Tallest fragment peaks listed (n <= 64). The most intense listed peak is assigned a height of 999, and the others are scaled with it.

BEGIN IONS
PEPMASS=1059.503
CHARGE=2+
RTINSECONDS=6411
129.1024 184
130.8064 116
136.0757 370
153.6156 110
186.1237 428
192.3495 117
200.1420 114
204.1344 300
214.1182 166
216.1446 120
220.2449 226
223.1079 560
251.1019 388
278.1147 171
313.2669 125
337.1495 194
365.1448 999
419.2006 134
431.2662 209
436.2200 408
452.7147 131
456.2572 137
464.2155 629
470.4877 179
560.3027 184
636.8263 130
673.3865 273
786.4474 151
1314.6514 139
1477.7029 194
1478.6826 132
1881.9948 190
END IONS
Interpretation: SYNVIYSDM(ox)NEILENIGK - fairly confident, 90%
PTMs: oxidation on M9; Formula: C92H144N22O33S; Monoisotopic mass: 2116.9987 Da; Matched intensity: 68%; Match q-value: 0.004; Measured neutral mass: 2116.991 Da
Fragment assignments:
y2: 204.1344
y5: 560.3027
y6: 673.3865
b2: 251.1019
b3: 365.1448
b4: 464.2155
y1-H2O: 129.1024
y2-H2O: 186.1237
y12-CH4SO: 1314.6514
a2: 223.1079
a3: 337.1495
a4: 436.2200
NV internal: 214.1182
YN internal: 278.1147
imm(Y): 136.0757

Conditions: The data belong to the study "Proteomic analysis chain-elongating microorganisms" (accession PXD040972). Digestion of the proteins employed trypsin. MS/MS on Q Exactive, fragmentation by HCD.